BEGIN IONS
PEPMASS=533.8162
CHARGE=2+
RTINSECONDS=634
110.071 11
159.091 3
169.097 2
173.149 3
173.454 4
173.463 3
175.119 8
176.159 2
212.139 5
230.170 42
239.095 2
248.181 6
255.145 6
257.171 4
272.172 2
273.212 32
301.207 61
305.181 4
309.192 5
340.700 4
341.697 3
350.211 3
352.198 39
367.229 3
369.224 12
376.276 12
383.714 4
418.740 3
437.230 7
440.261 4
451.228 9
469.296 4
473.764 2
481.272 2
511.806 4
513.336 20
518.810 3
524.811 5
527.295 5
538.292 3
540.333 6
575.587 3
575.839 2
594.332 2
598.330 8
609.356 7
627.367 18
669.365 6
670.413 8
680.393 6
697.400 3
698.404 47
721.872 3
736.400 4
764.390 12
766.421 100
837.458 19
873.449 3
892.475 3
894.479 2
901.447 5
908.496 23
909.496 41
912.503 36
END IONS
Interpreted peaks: {"175.12": "y1+ +R", "272.17": "y2+ +P", "369.22": "y3+ +P", "440.26": "y4+ +A", "527.30": "y5+ +S", "598.33": "y6+ +A", "669.37": "y7+ +A", "766.42": "y8+ +P", "383.71": "y8++", "301.21": "b1+ +[TMT6plex]-A", "469.30": "b3+ +PA", "540.33": "b4+ +A", "627.37": "b5+ +S", "698.40": "b6+ +A", "255.15": "y2-NH3+", "352.20": "y3-NH3+", "609.36": "b5-H2O+", "680.39": "b6-H2O+", "273.21": "a1+", "670.41": "a6+", "524.81": "parent-H2O++", "169.10": "int(PA)", "230.17": "cleaved tag"}
First choice: [TMT6plex]-APAASAPPR, very strong
Molecular formula: C44[13C]4H80N13[15N]O13
Theoretical neutral mass: 1065.6134 Da
Error: +4.2 ppm
Matched intensity: 60%
Cleavages seen: 8 of 8
Protein match: Golgi-associated RAB2 interactor protein 5B (GARIN5B, Q8N5Q1)
Observed mass: 1065.618 Da
Order not fixed by the main ion series: none

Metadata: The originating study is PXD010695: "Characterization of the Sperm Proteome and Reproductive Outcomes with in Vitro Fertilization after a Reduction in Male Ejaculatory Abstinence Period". This sample is of Homo sapiens origin. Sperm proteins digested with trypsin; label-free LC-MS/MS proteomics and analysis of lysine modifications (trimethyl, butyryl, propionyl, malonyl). Digested with trypsin. These are HCD spectra acquired on Orbitrap Fusion.